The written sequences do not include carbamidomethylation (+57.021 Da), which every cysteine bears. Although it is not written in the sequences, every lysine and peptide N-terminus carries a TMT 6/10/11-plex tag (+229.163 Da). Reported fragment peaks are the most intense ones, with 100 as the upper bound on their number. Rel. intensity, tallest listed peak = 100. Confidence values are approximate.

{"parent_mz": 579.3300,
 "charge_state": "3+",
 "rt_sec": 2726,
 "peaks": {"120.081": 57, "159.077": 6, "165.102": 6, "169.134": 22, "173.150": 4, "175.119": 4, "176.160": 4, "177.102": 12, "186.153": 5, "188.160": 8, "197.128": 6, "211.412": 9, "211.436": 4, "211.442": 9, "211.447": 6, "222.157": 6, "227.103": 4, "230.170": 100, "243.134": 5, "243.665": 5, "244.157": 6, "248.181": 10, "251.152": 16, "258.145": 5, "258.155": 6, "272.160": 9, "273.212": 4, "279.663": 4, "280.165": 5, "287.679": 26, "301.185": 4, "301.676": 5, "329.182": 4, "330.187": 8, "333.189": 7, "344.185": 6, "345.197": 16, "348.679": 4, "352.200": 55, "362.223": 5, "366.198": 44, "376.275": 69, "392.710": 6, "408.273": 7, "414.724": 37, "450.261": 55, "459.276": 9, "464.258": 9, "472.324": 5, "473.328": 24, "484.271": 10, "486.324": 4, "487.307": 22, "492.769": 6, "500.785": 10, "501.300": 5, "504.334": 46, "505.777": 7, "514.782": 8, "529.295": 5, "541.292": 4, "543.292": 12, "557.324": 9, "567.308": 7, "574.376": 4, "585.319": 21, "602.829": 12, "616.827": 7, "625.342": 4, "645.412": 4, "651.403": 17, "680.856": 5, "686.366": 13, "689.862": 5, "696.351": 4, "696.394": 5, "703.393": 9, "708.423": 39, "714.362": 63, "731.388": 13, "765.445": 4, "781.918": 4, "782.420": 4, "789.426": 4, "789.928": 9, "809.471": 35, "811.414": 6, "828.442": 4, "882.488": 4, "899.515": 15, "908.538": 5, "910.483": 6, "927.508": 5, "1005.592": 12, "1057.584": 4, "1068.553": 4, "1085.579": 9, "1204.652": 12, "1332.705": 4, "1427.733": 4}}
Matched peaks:
376.275: y1
504.334: y2
651.403: y3
708.423: y4
809.471: y5
908.538: y6
1005.592: y7
696.394: y10^2
345.197: b1
501.300: b2
251.152: b2^2
301.676: b3^2
731.388: b4
366.198: b4^2
828.442: b5
414.724: b5^2
927.508: b6
464.258: b6^2
514.782: b7^2
1085.579: b8
543.292: b8^2
616.827: b9^2
680.856: b10^2
486.324: y2-18
487.307: y2-17
244.157: y2-17^2
484.271: b2-17
585.319: b3-17
714.362: b4-17
811.414: b5-17
910.483: b6-17
505.777: b7-18^2
1068.553: b8-17
703.393: a4
899.515: a6
1057.584: a8
159.077: internal TG
169.134: internal PV-28
197.128: internal PV
227.103: internal EP
258.145: internal VTG
258.155: internal RT
120.081: imm F
230.170: cleaved tag
Rank 1: DRTEPVTGFQK (prob. 0.99)
Modifications: only the fixed ones | Theoretical neutral mass: 1734.9670 Da | Precursor error: +0.7 ppm | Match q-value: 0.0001 | Taxon: Mus musculus

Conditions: The biological source of the sample is Mus musculus. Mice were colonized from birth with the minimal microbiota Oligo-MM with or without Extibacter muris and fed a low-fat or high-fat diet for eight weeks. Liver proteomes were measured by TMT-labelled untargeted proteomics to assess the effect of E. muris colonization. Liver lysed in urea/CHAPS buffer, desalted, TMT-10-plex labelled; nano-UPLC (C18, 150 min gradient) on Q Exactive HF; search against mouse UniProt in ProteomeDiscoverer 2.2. Conditions of this sample: material: liver. Digested with trypsin. The measurements were made on Q Exactive HF.